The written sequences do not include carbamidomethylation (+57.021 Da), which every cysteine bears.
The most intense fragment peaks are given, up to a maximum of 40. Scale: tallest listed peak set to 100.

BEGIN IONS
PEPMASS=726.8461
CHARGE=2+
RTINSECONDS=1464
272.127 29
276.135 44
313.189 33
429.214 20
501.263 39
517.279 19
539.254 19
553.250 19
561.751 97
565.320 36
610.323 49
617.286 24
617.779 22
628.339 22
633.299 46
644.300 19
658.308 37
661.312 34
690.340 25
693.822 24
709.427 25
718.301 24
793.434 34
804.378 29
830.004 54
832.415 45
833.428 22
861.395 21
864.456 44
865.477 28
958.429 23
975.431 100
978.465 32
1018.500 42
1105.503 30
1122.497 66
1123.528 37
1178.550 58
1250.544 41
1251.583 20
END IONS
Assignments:
429.214  b4+
633.299  b6+
804.378  b8+
861.395  b9+
975.431  b10+
1122.497  b11+
561.751  b11++
1250.544  b12+
661.312  b13++
313.189  y3-H2O+
Candidate: KGNEGFGNGNFQAL, near certain
Modifications: none
Formula: C63H93N19O21
Theoretical neutral mass: 1451.6793 Da
Precursor error: -1.2 ppm
From protein: 4-hydroxyphenylpyruvate dioxygenase (hppD, Q1D8M0)
Organism: Myxococcus xanthus
Precursor neutral mass: 1451.678 Da
Termini: one end was not made by the enzyme
Residues whose order the peaks leave open: K1-E4, G5-F6, G7-N8

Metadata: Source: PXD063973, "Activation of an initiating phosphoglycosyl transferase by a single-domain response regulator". Derived from Myxococcus xanthus DK 1622. Experimental condition: strain: DK1622 background; material: cells. Digested with trypsin. MS/MS on Orbitrap Exploris 480, fragmentation by HCD.